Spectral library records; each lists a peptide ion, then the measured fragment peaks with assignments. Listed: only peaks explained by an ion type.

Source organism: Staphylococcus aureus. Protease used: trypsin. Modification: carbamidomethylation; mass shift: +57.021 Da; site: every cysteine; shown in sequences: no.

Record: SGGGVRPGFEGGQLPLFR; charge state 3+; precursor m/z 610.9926
145.061 123 b2
175.119 85 y1
183.149 30 int(LP-CO)
186.087 58 int(GQ)
202.082 35 b3
211.144 29 int(LP)
243.108 73 int(GGQ)
259.104 37 b4
266.666 184 y4^2
305.162 35 y2-NH3
322.188 61 y2
330.177 47 a5
358.172 31 b5
431.192 24 int(PGFE)
435.271 77 y3
472.733 23 b10^2
501.244 37 b11^2
514.273 157 b6
515.295 75 y4-NH3
529.754 35 b12^2
532.324 999 y4
593.781 33 b13^2
645.408 253 y5
650.328 23 b14^2
668.351 31 b8
728.885 25 y13-NH3^2
737.400 75 y13^2
773.467 66 y6
786.938 53 y14^2
830.497 60 y7
834.951 25 y16-H2O^2
835.445 44 y16-NH3^2
843.958 296 y16^2
863.957 22 y17-NH3^2
870.480 21 y8-NH3
872.469 134 y17^2
887.510 185 y8
916.460 39 a10
944.458 127 b10
1001.482 49 b11
1016.556 30 y9
1058.500 92 b12
1158.565 45 a13
1186.562 154 b13
1271.648 46 a14
1299.648 32 b14
1317.685 25 y12
Confidence: confident

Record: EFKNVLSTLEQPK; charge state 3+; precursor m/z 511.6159
120.081 142 imm(F)
129.102 812 y1-H2O
147.113 123 y1
226.155 193 y2-H2O
244.166 924 y2
249.124 108 a2
354.213 149 y3-H2O
355.198 233 y3-NH3
387.202 184 b3-H2O
501.263 572 y4
519.260 113 b4
600.315 731 b5-H2O
614.352 508 y5
618.325 529 b5
715.402 348 y6
802.431 999 y7
Confidence: confident